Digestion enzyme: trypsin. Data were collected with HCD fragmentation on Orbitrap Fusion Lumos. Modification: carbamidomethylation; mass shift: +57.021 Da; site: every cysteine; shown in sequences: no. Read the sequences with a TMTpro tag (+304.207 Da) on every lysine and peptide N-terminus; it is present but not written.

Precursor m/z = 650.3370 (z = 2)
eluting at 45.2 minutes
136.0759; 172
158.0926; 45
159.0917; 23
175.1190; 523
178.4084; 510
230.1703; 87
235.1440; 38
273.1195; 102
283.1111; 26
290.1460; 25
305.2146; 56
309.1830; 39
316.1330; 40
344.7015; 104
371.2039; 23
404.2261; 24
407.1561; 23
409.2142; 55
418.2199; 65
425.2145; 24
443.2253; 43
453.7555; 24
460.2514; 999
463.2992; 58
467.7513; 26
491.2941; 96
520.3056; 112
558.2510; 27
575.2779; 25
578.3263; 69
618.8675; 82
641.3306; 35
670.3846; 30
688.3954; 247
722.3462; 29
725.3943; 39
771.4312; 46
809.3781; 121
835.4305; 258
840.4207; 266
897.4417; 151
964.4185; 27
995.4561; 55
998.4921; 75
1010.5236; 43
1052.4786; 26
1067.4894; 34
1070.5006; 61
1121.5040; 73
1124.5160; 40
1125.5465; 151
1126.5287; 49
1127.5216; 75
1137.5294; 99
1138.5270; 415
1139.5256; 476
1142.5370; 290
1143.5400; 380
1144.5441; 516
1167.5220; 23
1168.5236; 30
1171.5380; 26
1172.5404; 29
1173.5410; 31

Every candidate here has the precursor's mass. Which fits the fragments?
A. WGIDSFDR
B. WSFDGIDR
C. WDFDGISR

B

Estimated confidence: very high
Labelled peaks: 158.09 y1-NH3, 159.09 imm. W, 175.12 y1, 273.12 y2-NH3, 290.15 y2, 305.21 intact tag, 407.16 int. SFDG, 443.23 y4-NH3, 460.25 y4, 463.30 a1, 491.29 b1, 558.25 y5-NH3, 575.28 y5, 578.33 b2, 641.33 precursor-H2O++, 722.35 y6, 725.39 b3, 809.38 y7, 840.42 b4, 897.44 b5, 1010.52 b6, 1125.55 b7